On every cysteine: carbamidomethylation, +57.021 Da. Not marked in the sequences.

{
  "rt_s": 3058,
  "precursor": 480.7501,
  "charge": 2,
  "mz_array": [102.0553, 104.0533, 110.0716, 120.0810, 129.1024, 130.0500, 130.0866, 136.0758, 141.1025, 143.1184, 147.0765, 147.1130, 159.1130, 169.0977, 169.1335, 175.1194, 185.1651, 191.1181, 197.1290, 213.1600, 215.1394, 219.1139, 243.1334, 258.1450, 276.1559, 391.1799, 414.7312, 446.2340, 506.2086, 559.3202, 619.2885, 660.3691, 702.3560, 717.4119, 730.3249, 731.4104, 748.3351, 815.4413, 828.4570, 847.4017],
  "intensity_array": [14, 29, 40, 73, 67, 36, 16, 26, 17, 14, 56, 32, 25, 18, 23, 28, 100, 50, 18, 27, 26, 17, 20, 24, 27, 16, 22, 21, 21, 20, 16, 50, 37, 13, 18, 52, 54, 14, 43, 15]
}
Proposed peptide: LVEIDDEK
Estimated probability: 99%
Modified residues: none | Calculated mass: 959.4811 Da | Precursor mass error: +4.7 ppm | Matched intensity: 36% | Backbone bonds with an ion: 7 of 7 | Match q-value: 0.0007 | Source protein: 40S ribosomal protein S6 (DPMN_110450, A0A9D4KD07) | Residues: 15-22 | Order taken from the database: none
Assigned peaks: imm(E) = 102.06, y_1-18 = 129.10, y_1-17 = 130.09, y_1 = 147.11, a_2 = 185.17, b_2 = 213.16, y_2-18 = 258.15, y_2 = 276.16, y_3 = 391.18, y_4 = 506.21, y_5 = 619.29, y_6-18 = 730.32, y_6 = 748.34, y_7 = 847.40

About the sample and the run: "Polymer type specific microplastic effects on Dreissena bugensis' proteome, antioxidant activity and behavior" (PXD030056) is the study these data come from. Organism of origin: Dreissena rostriformis bugensis. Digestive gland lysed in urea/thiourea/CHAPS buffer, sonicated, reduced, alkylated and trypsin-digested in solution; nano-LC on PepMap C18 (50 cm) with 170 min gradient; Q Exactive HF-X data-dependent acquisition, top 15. Recorded for this sample: material: digestive gland. Digest: trypsin. Recorded on Q Exactive HF-X.